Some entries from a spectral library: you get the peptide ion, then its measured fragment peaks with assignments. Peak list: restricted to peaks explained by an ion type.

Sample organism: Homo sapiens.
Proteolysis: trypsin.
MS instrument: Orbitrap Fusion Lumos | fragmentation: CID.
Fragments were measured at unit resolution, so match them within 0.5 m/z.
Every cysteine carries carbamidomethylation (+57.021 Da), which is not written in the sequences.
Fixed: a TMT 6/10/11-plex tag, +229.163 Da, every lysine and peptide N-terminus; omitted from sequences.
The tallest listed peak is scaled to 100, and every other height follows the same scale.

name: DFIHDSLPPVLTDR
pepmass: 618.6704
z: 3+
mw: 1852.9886
peakList:
- [350.91, 8, "y6²⁺"]
- [372.00, 8, "b4²⁺"]
- [399.49, 96, "y7²⁺"]
- [429.47, 29, "b5²⁺"]
- [473.05, 60, "b6²⁺"]
- [520.66, 100, "b7-H2O²⁺"]
- [529.57, 62, "b7²⁺"]
- [578.17, 14, "b8²⁺"]
- [605.40, 10, "b3"]
- [606.47, 5, "b3+i"]
- [700.50, 16, "y6"]
- [797.53, 76, "y7"]
- [857.49, 3, "b5"]
- [910.65, 4, "y8"]
- [997.62, 4, "y9"]
- [1039.67, 4, "b7-H2O"]
- [1057.58, 18, "b7"]
Match probability: 99%

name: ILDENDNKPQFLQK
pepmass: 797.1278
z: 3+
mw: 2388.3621
peakList:
- [343.32, 8, "b1"]
- [376.33, 9, "y1"]
- [456.33, 5, "b2"]
- [504.46, 12, "y2"]
- [571.43, 34, "b3"]
- [617.47, 10, "y3"]
- [674.07, 13, "y7²⁺"]
- [700.38, 6, "b4"]
- [701.03, 51, "b8²⁺"]
- [731.07, 100, "y8²⁺"]
- [764.67, 13, "y4"]
- [813.62, 6, "b10²⁺"]
- [845.55, 13, "y10²⁺"]
- [887.02, 12, "b11²⁺"]
- [910.19, 45, "y11²⁺"]
- [929.61, 54, "b6"]
- [930.58, 5, "b6+i"]
- [943.65, 12, "b12²⁺"]
- [967.58, 13, "y12²⁺"]
- [989.71, 50, "y6"]
- [990.68, 7, "y6+i"]
- [1007.71, 12, "b13²⁺"]
- [1024.17, 33, "y13²⁺"]
- [1043.58, 5, "b7"]
Match probability: 99%

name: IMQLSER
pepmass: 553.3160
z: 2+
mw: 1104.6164
peakList:
- [175.09, 29, "y1"]
- [315.30, 19, "a1"]
- [343.33, 33, "b1"]
- [474.36, 30, "b2"]
- [544.47, 98, "precursor-H2O²⁺"]
- [602.39, 48, "b3"]
- [715.50, 77, "b4"]
- [763.45, 92, "y6"]
- [802.53, 41, "b5"]
- [913.56, 22, "b6-H2O"]
- [931.55, 100, "b6"]
Match probability: 98%

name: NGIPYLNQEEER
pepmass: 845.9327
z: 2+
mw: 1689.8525
peakList:
- [304.17, 11, "y2"]
- [344.27, 19, "b1"]
- [373.24, 9, "a2"]
- [401.29, 69, "b2"]
- [402.24, 15, "b2+i"]
- [486.40, 53, "a3"]
- [514.39, 84, "b3"]
- [774.54, 11, "b5"]
- [837.88, 58, "precursor-NH3²⁺"]
- [1177.67, 100, "y9"]
Match probability: 99%

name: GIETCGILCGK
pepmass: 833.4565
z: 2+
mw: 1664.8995
peakList:
- [287.28, 18, "b1"]
- [372.37, 21, "a2"]
- [376.30, 33, "y1"]
- [400.31, 27, "b2"]
- [433.39, 39, "y2"]
- [529.40, 73, "b3"]
- [593.39, 80, "y3"]
- [630.46, 26, "b4"]
- [706.50, 96, "y4"]
- [790.51, 34, "b5"]
- [819.53, 16, "y5"]
- [824.66, 48, "precursor-H2O²⁺"]
- [847.47, 40, "b6"]
- [876.63, 54, "y6"]
- [932.58, 29, "a7"]
- [960.62, 83, "b7"]
- [1036.63, 49, "y7"]
- [1073.69, 66, "b8"]
- [1137.74, 100, "y8"]
- [1233.69, 36, "b9"]
- [1266.73, 68, "y9"]
- [1290.69, 15, "b10"]
Match probability: 99%

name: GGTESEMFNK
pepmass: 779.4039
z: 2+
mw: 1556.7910
peakList:
- [376.30, 58, "y1"]
- [445.30, 32, "b3"]
- [490.38, 51, "y2"]
- [546.44, 38, "a4"]
- [574.41, 100, "b4"]
- [575.35, 41, "b4+i"]
- [637.54, 60, "y3"]
- [768.47, 63, "y4"]
- [790.48, 58, "b6"]
- [921.51, 59, "b7"]
- [984.57, 70, "y6"]
Match probability: 99%